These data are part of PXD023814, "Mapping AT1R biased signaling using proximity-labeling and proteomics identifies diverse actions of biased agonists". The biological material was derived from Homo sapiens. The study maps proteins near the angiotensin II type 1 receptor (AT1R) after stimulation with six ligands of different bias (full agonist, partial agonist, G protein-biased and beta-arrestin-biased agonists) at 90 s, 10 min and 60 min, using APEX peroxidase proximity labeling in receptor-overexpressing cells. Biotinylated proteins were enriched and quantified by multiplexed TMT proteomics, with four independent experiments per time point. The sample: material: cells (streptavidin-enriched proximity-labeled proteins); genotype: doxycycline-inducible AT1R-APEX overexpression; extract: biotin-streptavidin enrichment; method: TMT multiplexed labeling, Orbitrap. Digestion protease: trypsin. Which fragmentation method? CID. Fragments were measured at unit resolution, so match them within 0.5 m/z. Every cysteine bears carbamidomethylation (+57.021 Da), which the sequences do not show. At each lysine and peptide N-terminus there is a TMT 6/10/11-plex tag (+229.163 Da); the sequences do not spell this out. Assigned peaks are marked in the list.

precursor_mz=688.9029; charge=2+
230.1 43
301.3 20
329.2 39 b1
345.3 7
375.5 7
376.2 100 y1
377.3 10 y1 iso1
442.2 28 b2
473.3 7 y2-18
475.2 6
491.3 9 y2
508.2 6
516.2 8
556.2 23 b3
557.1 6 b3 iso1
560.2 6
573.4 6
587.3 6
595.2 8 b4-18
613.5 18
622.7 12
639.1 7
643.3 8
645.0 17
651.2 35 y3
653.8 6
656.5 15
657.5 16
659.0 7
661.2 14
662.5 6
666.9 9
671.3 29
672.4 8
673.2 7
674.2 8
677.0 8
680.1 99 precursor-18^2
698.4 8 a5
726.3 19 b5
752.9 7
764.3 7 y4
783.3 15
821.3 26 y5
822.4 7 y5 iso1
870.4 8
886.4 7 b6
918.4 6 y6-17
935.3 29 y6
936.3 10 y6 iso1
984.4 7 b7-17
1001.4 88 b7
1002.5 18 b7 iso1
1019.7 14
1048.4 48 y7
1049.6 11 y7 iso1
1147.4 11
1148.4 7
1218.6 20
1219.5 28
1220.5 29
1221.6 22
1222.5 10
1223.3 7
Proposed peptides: {"VLNGICDK": "secure"}
Molecular formula: C54[13C]8H107N13[15N]2O17S; Theoretical neutral mass: 1375.7899 Da; Error: +1.0 ppm; Backbone bonds with an ion: 7 of 7; Precursor neutral mass: 1375.791 Da